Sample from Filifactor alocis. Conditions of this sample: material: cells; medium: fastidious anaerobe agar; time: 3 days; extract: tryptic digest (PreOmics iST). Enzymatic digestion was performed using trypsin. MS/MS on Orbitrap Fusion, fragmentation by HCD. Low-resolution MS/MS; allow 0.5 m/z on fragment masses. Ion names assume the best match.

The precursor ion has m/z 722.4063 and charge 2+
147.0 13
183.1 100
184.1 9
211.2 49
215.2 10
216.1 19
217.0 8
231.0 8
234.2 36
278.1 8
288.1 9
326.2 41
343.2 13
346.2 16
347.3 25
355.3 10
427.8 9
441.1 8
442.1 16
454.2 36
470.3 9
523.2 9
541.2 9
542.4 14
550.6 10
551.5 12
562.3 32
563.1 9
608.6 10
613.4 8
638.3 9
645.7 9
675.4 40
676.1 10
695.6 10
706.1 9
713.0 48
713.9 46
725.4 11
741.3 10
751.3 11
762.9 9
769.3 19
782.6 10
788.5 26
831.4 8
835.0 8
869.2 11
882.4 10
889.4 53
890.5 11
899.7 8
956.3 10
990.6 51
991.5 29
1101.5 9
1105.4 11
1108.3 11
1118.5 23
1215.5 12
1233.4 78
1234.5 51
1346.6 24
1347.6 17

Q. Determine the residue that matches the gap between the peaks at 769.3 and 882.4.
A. The spacing comes out at 113.1. That corresponds to leucine or isoleucine (L/I), residue mass 113.1.

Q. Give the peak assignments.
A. 147.0 -> y1+, 234.2 -> y2+, 347.3 -> y3+, 562.3 -> y5+, 675.4 -> y6+, 788.5 -> y7+, 889.4 -> y8+, 990.6 -> y9+, 1118.5 -> y10+, 1346.6 -> y12+, 211.2 -> b2+, 326.2 -> b3+, 454.2 -> b4+, 769.3 -> b7+, 882.4 -> b8+, 638.3 -> b6-H2O+, 751.3 -> b7-H2O+, 183.1 -> a2+, 713.0 -> prec-H2O++, 563.1 -> y5+ M+1, 890.5 -> y8+ M+1, 991.5 -> y9+ M+1, 1347.6 -> y12+ M+1

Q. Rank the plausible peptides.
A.
* PLDQTTLLSQISK (0.99)

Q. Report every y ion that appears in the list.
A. y1, y2, y3, y5, y6, y7, y8, y9, y10 and y12.

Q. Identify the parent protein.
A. 1-deoxy-D-xylulose-5-phosphate synthase (dxs, D6GQF0), residues 537 to 549.

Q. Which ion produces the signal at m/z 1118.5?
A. The ion at m/z 1118.5 is y10+, corresponding to the last 10 residues (QTTLLSQISK), charge 1+.